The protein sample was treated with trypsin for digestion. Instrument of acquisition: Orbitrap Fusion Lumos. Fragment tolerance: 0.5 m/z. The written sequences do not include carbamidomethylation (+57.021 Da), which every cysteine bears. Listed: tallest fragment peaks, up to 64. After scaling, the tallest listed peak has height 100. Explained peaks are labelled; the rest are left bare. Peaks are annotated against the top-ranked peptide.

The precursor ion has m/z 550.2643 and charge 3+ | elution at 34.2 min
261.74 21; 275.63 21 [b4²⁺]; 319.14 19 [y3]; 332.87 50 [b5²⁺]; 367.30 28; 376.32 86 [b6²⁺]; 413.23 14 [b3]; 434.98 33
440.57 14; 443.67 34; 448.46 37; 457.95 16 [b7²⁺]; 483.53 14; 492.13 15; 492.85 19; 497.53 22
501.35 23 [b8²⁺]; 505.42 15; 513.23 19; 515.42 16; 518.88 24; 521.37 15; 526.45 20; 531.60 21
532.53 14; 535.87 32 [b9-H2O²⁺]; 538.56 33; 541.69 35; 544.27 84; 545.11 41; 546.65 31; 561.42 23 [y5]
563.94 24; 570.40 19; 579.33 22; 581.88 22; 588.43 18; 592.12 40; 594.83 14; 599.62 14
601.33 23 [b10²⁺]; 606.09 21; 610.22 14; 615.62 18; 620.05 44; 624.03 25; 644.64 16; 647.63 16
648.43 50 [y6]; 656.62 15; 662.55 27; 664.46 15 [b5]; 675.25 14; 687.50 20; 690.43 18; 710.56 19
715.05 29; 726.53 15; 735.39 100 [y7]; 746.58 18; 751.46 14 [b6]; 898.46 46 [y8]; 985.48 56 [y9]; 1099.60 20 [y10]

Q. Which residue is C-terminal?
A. G = glycine.

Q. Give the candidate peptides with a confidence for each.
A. RQQHNSYSSLESRG
Est. probability: 0.99